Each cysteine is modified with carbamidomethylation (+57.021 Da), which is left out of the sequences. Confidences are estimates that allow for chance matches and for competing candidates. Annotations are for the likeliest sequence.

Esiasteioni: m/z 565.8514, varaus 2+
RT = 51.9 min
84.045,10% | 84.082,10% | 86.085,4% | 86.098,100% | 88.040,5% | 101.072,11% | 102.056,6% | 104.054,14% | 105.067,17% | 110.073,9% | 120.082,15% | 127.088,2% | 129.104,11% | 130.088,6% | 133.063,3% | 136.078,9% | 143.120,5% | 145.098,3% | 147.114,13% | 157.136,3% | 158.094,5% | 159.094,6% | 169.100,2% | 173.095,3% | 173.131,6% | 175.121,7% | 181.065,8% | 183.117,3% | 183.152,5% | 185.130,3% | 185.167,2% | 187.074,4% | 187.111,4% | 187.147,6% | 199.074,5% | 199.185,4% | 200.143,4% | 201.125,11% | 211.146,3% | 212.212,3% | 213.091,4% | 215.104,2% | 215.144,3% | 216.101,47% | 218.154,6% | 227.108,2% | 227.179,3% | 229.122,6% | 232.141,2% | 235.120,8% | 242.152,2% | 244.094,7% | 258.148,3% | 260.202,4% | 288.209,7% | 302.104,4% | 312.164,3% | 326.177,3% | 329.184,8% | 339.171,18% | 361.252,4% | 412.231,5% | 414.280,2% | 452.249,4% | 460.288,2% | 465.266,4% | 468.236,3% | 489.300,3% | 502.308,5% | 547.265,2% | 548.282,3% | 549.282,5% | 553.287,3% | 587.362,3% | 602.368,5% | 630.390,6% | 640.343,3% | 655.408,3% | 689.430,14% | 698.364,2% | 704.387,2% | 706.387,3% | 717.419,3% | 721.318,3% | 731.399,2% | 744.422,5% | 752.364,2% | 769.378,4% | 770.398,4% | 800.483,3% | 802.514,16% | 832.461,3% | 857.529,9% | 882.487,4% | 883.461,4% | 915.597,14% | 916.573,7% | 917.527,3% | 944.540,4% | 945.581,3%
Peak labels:
86.10  immonium L/I
216.10  b2
802.51  y7
915.60  y8
689.43  y6
147.11  y1
101.07  immonium Q
129.10  y1-H2O
84.08  immonium K-NH3
84.05  immonium Q-NH3
329.18  b3
130.09  y1-NH3
199.07  b2-NH3
361.25  y3
260.20  y2
312.16  b3-NH3
489.30  y4
Putative IDs:
* SQIISLQTLK (prob. 0.99)
Chemical formula: C50H91N13O16 | Monoisotopic mass: 1129.6707 Da | Cleavages seen: 7 of 9 | Species: Homo sapiens | Order not shown by the fragments: S1-Q2, S5-L6

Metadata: The sample is from Homo sapiens. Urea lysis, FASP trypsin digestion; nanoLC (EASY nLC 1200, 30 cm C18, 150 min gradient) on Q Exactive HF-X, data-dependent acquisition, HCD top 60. Sample details: strain: HK-2; material: cells; treatment: sodium oxalate. The sample was digested using trypsin. Fragmentation technique: HCD.